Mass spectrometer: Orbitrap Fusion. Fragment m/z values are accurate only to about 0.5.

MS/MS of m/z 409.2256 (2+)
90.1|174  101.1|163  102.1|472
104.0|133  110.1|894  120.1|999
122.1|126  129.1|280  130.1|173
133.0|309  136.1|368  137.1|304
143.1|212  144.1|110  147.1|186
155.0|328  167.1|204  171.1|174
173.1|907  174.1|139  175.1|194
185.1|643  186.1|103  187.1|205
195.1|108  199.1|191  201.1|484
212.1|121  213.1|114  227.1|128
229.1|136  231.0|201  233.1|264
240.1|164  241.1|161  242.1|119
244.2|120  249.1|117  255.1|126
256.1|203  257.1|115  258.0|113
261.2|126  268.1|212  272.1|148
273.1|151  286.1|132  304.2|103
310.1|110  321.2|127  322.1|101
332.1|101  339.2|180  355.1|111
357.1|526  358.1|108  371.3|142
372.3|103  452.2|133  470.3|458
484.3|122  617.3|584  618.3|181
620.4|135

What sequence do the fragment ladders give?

A precursor at m/z 409.2256 with charge 2+ means a neutral mass of 816.437 Da.

y-ion ladder, read starting at the C-terminus, from H2O plus a proton (19.018):
y ion 185.1: +166.1 = unidentified residues
y ion 286.1: +101.0 = T
y ion 357.1: +71.0 = A
y ion 470.3: +113.2 = L/I
y ion 617.3: +147.0 = F
The last y ion falls 200.1 short of MH+, which corresponds to a gap (could be A + E, or L/I + S, or T + V, in either order)

From these steps alone: [200.1]FLAT[166.1]. Mass does not tell L from I, so L stands for either.

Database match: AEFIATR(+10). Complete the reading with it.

AE accounts for the 200.1 gap (calc. 200.080).
R(+10) accounts for the 166.1 gap (calc. 166.109).
Whole peptide: calculated 816.437 Da, measured 816.437.

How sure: high
Fragment ions:
- F immonium, 120.1
- y1-H2O, 167.1
- a2, 173.1
- y1, 185.1
- b2, 201.1
- y2, 286.1
- y3-H2O, 339.2
- y3, 357.1
- y3+i, 358.1
- y4-H2O, 452.2
- y4, 470.3
- y5, 617.3
- y5+i, 618.3